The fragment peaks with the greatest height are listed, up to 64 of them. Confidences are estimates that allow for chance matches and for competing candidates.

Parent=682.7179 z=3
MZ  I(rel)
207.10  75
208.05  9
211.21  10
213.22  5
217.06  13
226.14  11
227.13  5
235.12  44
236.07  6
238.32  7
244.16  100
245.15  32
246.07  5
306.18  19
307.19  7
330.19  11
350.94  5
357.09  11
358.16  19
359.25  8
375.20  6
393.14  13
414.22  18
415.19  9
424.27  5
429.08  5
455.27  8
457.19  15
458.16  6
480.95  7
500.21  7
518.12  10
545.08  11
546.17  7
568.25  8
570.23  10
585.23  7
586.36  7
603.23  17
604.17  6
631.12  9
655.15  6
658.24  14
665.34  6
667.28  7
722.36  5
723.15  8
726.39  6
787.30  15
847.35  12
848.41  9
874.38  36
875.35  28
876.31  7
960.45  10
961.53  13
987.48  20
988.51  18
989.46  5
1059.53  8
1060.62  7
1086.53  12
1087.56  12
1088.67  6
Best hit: SFASPLPFIVISELMGIPK
Certainty: 0.99
Elemental formula: C98H156N20O25S
Monoisotopic mass: 2045.1271 Da
Explained intensity: 57%
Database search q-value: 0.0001
Organism: Bacillus subtilis
What each peak is: 207.10 = a_2 | 217.06 = b_2-H2O | 226.14 = y_2-H2O | 235.12 = b_2 | 244.16 = y_2 | 306.18 = b_3 | 357.09 = y_3 | 375.20 = b_4-H2O | 393.14 = b_4 | 414.22 = y_4 | 480.95 = b_9^2+ | 545.08 = y_5 | 585.23 = b_6-H2O | 603.23 = b_6 | 604.17 = b_6 M+1 | 658.24 = y_6 | 722.36 = y_13^2+ | 787.30 = y_7 | 847.35 = b_8 | 874.38 = y_8 | 960.45 = b_9 | 987.48 = y_9 | 1059.53 = b_10 | 1086.53 = y_10

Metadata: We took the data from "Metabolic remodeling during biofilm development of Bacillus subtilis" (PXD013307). The sample material stems from Bacillus subtilis subsp. subtilis NCIB 3610 = ATCC 6051 = DSM 10. Recorded for this sample: strain: NCIB 3610; material: pellicle biofilm cells; time: 32 h. Digestion: trypsin. The data were collected using HCD fragmentation. Fragment masses are of low resolution, good to about 0.5 m/z.